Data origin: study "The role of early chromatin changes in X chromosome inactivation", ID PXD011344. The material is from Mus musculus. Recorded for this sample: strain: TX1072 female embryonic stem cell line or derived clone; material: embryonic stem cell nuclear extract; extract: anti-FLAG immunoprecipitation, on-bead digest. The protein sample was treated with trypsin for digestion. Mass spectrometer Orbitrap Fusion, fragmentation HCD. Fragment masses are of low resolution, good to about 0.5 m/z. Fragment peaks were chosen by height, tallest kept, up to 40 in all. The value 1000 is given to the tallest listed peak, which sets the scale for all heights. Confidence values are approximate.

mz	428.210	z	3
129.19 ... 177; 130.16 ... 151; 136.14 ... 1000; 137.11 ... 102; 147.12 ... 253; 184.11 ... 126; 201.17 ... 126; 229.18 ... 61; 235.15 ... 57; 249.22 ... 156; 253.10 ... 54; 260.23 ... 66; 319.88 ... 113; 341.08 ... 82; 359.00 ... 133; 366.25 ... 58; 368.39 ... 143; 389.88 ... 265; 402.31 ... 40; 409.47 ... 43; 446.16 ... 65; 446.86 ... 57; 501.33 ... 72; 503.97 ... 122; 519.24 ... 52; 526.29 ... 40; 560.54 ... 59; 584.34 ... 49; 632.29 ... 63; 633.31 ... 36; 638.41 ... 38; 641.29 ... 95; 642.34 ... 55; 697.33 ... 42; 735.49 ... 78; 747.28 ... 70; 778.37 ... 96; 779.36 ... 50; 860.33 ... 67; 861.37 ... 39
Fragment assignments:
y1 147.12
y2 260.23
y4 526.29
y5 641.29
y6 778.37
y6++ 389.88
y7++ 446.16
y8++ 503.97
b5 642.34
b7 860.33
y1-H2O 129.19
a2 249.22
imm. Y 136.14
y6 iso1 779.36
b7 iso1 861.37
Match: YLDLHDCYLK 0.99
Molecular formula: C59H87N13O17S | Bonds covered: 8 of 9 | From protein: Splicing factor 3A subunit 3 (Sf3a3, Q9D554) | Residues: 139-148